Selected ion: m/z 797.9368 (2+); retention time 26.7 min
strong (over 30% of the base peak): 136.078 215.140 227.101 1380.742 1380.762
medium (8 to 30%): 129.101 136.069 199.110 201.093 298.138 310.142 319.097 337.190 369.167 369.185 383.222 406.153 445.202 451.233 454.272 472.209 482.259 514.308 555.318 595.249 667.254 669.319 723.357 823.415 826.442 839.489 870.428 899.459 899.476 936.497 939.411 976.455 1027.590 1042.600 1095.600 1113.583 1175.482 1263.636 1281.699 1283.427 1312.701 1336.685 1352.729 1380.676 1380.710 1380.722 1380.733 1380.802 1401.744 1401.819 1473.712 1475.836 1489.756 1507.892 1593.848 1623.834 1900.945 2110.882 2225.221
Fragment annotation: 215.140 (y2+ +PV); 1042.600 (y10+); 1113.583 (y11+ +A); 298.138 (b3+ +APE); 369.185 (b4+ +A); 482.259 (b5+ +I); 826.442 (b9+); 1281.699 (b13+); 1380.722 (b14+ +V); 1095.600 (y11-H2O+); 936.497 (b10-H2O+); 1263.636 (b13-H2O+); 454.272 (a5+); 1352.729 (a14+)
Candidate: APEAIAGLCKPETVPV
Reliability: probable, 90%
Elemental formula: C71H119N17O22S | Precursor mass error: +9.7 ppm | Neutral mass: 1593.859 Da

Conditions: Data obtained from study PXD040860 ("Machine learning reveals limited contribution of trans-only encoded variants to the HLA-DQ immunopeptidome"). This sample is of Homo sapiens origin. The samples were not digested with a protease. The measurements were made on TripleTOF 5600.